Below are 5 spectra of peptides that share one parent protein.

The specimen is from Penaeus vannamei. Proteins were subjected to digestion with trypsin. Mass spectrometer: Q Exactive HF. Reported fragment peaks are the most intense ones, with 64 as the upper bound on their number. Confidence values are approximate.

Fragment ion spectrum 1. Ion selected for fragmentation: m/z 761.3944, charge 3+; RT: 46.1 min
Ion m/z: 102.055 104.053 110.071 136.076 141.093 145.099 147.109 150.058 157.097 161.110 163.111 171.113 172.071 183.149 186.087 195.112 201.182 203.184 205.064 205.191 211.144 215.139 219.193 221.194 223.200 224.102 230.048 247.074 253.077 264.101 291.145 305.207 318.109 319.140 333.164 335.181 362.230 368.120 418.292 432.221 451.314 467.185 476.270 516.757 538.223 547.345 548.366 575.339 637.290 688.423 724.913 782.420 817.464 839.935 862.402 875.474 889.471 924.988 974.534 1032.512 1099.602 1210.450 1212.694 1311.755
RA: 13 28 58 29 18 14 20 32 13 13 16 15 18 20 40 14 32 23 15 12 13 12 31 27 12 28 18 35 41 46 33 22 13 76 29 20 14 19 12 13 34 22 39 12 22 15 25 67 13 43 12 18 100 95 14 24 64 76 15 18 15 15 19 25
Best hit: [+304.2054]-GNVLEPQGIVHDDVAVANM (confident, 99%)
Labelled peaks: immonium E at 102.055, immonium M at 104.053, immonium H at 110.071, y1 at 150.058, internal GI at 171.113, internal QG at 186.087, y2-NH3 at 247.074, y2 at 264.101, y3-NH3 at 318.109, b1 at 362.230, internal HDD at 368.120, internal VHDD at 467.185, b2 at 476.270, a3 at 547.345, b3 at 575.339, b4 at 688.423, b11(2+) at 724.913, b12(2+) at 782.420, b5 at 817.464, b13(2+) at 839.935, b14(2+) at 889.471, b15(2+) at 924.988, b16(2+) at 974.534, b8 at 1099.602, b9 at 1212.694, b10 at 1311.755

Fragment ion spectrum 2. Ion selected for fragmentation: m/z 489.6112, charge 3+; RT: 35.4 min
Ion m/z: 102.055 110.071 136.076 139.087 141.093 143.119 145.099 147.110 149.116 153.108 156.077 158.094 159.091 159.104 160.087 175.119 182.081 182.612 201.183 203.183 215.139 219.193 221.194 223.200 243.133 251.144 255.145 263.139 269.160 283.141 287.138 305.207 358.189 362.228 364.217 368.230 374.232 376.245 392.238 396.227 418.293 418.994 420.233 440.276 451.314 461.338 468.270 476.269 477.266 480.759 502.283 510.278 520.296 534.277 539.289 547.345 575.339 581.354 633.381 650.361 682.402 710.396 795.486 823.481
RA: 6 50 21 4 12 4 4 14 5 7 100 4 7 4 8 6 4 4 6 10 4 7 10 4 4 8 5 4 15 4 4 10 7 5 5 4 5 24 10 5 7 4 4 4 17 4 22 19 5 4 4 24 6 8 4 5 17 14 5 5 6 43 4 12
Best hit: [+304.2054]-GNVLEPQGIVH (confident, 98%)
Labelled peaks: immonium E at 102.055, immonium H at 110.071, y1 at 156.077, y2 at 255.145, internal PQG at 283.141, b1 at 362.228, y3 at 368.230, internal PQGI at 396.227, b2 at 476.269, a3 at 547.345, b3 at 575.339, y6 at 650.361

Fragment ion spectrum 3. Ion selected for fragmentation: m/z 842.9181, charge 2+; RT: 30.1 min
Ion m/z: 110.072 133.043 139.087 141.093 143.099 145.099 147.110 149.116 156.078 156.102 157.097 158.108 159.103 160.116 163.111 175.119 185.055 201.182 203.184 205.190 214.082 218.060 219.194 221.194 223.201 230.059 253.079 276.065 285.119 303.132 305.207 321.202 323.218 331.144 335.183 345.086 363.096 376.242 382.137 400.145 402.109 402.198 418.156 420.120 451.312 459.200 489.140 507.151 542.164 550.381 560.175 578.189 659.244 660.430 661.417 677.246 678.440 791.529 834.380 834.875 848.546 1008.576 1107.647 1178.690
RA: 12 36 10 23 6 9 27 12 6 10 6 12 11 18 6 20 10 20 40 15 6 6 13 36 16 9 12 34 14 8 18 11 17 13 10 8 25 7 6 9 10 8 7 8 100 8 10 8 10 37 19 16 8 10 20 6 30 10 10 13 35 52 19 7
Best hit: C[+57.0215]DSGSAVC[+57.0215]GIQVK[+304.2054] (confident, 99%)
Labelled peaks: a1 at 133.043, internal C[+57.0215]G at 218.060, b2 at 276.065, internal AVC[+57.0215] at 331.144, b3-H2O at 345.086, b3 at 363.096, b4-H2O at 402.109, b4 at 420.120, y1 at 451.312, internal C[+57.0215]GIQ at 459.200, b5-H2O at 489.140, b5 at 507.151, y2 at 550.381, b6-H2O at 560.175, b6 at 578.189, b7-H2O at 659.244, y3-H2O at 660.430, y3-NH3 at 661.417, b7 at 677.246, y3 at 678.440, y4 at 791.529, y5 at 848.546, y6 at 1008.576, y7 at 1107.647, y8 at 1178.690

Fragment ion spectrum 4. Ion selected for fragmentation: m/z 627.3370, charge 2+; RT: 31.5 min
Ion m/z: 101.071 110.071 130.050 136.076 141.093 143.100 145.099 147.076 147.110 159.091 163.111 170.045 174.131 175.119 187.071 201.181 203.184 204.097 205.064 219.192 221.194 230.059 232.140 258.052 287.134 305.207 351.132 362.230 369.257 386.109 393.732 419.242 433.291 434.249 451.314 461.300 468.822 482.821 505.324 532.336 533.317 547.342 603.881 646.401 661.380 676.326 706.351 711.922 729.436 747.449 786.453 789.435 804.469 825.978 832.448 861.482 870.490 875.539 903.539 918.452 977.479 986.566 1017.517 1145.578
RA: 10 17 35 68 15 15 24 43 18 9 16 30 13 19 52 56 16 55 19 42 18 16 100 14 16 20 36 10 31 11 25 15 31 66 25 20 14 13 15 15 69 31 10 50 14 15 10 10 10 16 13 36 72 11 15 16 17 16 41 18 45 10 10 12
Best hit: [+304.2054]-EVITGVM[+15.9949]GQ (confident, 99%)
Labelled peaks: immonium Q at 101.071, y1-NH3 at 130.050, y1 at 147.076, y2-NH3 at 187.071, y2 at 204.097, y3-CH4SO at 287.134, tag ion at 305.207, y3 at 351.132, b1 at 434.249, a2 at 505.324, b2 at 533.317, b3 at 646.401, b4-H2O at 729.436, b4 at 747.449, b5-H2O at 786.453, b5 at 804.469, a6 at 875.539, b6 at 903.539

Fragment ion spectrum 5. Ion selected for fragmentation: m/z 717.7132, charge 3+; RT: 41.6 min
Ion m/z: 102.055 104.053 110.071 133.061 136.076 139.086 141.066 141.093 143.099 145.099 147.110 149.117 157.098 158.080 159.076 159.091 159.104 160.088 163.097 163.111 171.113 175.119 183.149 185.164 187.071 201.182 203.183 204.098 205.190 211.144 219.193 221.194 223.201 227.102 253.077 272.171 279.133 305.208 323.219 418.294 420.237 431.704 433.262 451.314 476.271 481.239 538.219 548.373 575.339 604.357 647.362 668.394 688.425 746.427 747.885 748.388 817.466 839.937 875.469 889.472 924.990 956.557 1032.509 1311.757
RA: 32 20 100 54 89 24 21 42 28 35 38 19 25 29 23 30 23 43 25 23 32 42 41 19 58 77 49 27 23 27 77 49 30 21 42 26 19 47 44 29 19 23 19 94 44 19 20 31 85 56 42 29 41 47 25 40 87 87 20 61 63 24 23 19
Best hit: [+304.2054]-GNVLEPQGIVHDDVAVAN (confident, 99%)
Labelled peaks: immonium E at 102.055, immonium H at 110.071, y1 at 133.061, y2-NH3 at 187.071, y2 at 204.098, b3 at 575.339, b4 at 688.425, b5 at 817.466, b13(2+) at 839.937, b14(2+) at 889.472, b15(2+) at 924.990, b10 at 1311.757

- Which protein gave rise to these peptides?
  Uncharacterized protein (C7M84_007383, A0A3R7QPS5).

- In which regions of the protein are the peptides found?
  GNVLEPQGIVH (321-331), GNVLEPQGIVHDDVAVAN (321-338), GNVLEPQGIVHDDVAVANM (321-339), EVITGVMGQ (348-356), CDSGSAVCGIQVK (369-381).

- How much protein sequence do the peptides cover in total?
  10%, that is 41 of 403 residues.